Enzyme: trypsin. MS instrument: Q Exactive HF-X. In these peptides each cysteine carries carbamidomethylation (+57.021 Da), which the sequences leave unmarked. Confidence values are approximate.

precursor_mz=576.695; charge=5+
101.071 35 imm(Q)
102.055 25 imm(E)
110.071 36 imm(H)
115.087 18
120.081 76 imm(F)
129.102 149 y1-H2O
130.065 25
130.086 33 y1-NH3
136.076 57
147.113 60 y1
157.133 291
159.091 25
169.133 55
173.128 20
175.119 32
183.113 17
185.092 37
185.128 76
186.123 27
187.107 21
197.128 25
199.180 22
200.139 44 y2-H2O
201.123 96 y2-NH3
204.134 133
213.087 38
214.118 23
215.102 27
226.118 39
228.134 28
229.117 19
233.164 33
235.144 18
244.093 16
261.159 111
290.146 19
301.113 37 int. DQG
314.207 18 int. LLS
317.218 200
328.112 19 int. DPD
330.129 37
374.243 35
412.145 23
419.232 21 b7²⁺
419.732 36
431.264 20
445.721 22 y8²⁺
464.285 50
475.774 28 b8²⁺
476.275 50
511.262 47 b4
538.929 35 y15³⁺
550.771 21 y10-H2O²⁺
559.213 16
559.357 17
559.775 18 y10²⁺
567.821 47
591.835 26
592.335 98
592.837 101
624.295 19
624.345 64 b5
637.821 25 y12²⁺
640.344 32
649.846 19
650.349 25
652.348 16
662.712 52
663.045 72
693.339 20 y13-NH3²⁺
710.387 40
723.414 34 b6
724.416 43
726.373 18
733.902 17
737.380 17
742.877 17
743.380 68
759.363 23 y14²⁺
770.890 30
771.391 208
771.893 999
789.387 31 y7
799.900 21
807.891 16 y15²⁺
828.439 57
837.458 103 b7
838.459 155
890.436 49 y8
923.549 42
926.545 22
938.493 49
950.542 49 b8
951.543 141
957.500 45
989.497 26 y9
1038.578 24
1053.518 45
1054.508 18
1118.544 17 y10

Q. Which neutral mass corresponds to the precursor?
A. In daltons, 2878.439, from (m/z − 1.00728) × 5.

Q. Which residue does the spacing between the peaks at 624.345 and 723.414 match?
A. The peaks are 99.069 apart, matching valine (V) with residue mass 99.068.

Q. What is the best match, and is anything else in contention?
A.
  RPQELVNLLSDPDQGVEVTGHFETAK | 0.99

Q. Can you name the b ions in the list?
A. b4, b5, b6, b7 and b8.

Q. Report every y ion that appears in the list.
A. y1, y7, y8, y9, y10, y12, y14 and y15.

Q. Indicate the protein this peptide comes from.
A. Inter-alpha-trypsin inhibitor heavy chain H4 (ITIH4, Q3T052, Bos taurus), residues 738 to 763.